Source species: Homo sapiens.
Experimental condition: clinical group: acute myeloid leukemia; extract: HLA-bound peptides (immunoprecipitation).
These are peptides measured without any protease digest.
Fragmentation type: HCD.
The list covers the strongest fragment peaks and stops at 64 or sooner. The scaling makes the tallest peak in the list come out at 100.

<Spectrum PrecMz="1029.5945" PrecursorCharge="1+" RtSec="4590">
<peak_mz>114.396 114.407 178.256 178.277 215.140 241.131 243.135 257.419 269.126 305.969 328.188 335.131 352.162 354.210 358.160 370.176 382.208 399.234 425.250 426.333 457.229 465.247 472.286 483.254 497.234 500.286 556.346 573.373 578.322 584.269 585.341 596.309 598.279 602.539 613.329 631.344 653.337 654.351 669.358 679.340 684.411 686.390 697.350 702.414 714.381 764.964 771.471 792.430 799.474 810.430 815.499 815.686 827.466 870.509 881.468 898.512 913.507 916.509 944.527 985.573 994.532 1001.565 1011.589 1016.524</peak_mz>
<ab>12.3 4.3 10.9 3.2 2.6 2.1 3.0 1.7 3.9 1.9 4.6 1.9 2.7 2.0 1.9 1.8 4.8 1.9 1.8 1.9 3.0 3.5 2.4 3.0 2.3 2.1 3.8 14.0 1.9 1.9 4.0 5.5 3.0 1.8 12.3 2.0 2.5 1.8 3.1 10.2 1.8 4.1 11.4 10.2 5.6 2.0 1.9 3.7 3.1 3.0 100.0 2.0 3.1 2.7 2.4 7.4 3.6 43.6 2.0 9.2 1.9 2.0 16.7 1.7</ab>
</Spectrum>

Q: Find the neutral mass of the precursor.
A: 1028.587 Da = 1 × (m/z − 1.00728).

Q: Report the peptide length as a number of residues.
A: It has 9 residues.

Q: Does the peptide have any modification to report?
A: The answer is no.

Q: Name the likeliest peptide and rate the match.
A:
- VDLERTIAL - near certain

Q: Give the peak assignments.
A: internal TI (215.140), internal LE (243.135), b3 (328.188), internal DLE (358.160), internal LER (399.234), b4 (457.229), internal LERT (500.286), y5-NH3 (556.346), y5 (573.373), b5-NH3 (596.309), b5 (613.329), y6-H2O (684.411), a6 (686.390), b6-NH3 (697.350), y6 (702.414), b6 (714.381), a7 (799.474), b7-NH3 (810.430), y7 (815.499), b7 (827.466), a8 (870.509), b8-NH3 (881.468), b8 (898.512), y8-NH3 (913.507), p-H2O (1011.589)

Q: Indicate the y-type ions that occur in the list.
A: y5, y6 and y7.

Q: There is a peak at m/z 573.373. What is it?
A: At m/z 573.373: y5, corresponding to the last 5 residues (RTIAL), charge 1+.